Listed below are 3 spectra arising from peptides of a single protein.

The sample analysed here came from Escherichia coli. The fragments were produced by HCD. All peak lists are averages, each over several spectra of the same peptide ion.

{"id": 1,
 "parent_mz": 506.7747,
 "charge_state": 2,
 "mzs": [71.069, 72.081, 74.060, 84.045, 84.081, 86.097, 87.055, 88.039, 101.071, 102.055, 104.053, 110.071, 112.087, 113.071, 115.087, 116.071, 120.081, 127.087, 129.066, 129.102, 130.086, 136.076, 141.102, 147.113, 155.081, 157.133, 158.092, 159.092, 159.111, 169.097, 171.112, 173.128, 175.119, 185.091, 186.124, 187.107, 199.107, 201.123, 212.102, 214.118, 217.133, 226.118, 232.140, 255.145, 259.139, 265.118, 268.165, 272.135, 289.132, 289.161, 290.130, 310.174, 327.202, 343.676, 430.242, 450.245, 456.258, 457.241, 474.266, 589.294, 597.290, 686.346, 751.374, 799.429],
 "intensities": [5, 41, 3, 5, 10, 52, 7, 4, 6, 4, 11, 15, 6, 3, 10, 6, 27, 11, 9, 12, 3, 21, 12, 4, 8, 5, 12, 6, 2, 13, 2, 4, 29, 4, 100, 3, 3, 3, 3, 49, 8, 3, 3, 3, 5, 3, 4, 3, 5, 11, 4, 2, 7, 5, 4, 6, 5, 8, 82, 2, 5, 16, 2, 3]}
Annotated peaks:
72.081 → V immonium
74.060 → T immonium
86.097 → L/I immonium
87.055 → a1
88.039 → D immonium
112.087 → R-NH3 immonium
158.092 → y1-NH3
171.112 → PT-CO internal
175.119 → y1
186.124 → a2
199.107 → PT internal
214.118 → b2
259.139 → y2-NH3
310.174 → b3-NH3
327.202 → b3
343.676 → y6²⁺
456.258 → y4-H2O
457.241 → y4-NH3
474.266 → y4
589.294 → y5
686.346 → y6
799.429 → y7
Best hit: NVIPDPTTR (very high, 99%)

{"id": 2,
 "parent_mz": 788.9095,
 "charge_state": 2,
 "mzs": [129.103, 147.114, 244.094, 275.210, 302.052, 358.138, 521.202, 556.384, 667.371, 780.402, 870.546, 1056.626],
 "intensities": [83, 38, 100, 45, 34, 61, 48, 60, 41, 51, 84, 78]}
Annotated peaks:
129.103 → y1-H2O
147.114 → y1
244.094 → b2
275.210 → y2
358.138 → b3
521.202 → b4
556.384 → y5
667.371 → y11²⁺
780.402 → parent-NH3²⁺
870.546 → y8
1056.626 → y9
Best hit: NENYWGEKPAIKK (very high, 99%)

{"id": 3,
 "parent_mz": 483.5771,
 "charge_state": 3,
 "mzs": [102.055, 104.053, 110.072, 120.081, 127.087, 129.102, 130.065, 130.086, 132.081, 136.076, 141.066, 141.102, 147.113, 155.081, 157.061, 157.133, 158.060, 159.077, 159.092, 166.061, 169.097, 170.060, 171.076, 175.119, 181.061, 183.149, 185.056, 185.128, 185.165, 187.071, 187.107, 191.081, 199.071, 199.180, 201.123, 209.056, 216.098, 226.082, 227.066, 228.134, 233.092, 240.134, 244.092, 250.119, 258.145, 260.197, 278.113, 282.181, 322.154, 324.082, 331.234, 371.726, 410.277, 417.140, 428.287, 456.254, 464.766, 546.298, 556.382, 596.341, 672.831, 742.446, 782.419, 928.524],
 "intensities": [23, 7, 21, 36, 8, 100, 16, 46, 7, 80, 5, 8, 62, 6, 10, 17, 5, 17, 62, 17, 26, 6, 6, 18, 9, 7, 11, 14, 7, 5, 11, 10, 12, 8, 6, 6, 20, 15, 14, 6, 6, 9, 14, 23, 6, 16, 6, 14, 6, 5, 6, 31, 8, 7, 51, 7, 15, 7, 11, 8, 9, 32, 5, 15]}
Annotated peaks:
102.055 → E immonium
129.102 → y1-H2O
130.086 → y1-NH3
136.076 → Y immonium
141.102 → PA-CO internal
147.113 → y1
157.133 → AI-CO internal
159.077 → GE-CO internal
159.092 → W immonium
169.097 → PA internal
185.128 → AI internal
187.071 → GE internal
216.098 → a2
226.082 → b2-H2O
227.066 → b2-NH3
240.134 → EK-H2O internal
244.092 → b2
250.119 → NY-CO internal
258.145 → EK internal
260.197 → y2
278.113 → NY internal
282.181 → PAI internal
331.234 → y3
371.726 → y7²⁺
410.277 → y4-H2O
428.287 → y4
456.254 → y8-NH3²⁺
464.766 → y8²⁺
546.298 → y9²⁺
556.382 → y5
742.446 → y7
928.524 → y8
Best hit: NENYWGEKPAIK (very high, 99%)

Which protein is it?
Nickel-binding periplasmic protein (nikA, P33590).

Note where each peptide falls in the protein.
NENYWGEKPAIK (203-214), NENYWGEKPAIKK (203-215), NVIPDPTTR (219-227).

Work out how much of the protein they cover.
22 out of 524 residues (4%).